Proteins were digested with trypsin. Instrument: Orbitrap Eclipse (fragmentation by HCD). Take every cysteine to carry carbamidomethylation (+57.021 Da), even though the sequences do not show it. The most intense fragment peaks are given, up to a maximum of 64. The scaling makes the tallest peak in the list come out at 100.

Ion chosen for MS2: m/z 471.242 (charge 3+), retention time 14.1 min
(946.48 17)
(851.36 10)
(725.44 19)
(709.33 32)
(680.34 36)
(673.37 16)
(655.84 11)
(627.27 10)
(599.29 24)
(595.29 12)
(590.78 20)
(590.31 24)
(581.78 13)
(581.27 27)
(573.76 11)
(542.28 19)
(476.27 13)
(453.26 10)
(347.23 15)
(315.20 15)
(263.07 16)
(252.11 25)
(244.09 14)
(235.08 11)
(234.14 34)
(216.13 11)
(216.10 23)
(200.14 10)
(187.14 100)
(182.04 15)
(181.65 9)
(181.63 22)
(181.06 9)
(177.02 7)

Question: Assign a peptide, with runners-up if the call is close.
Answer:
* TINHENINEISK [0.99]

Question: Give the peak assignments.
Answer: a2 187.14 | int EN-CO 216.10 | y2-H2O 216.13 | y2 234.14 | int EN 244.09 | int NH 252.11 | y3 347.23 | y4 476.27 | y9^2 542.28 | b10-NH3^2 581.27 | y5 590.31 | y10-NH3^2 590.78 | b5 595.29 | y10^2 599.29 | y11^2 655.84 | b6 709.33 | y8 946.48

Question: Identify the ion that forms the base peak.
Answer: It is a2 at m/z 187.14: the first 2 residues (TI), charge 1+, minus CO.

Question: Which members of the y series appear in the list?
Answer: y2, y3, y4, y5, y8, y9, y10 and y11.

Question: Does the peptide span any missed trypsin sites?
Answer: Zero.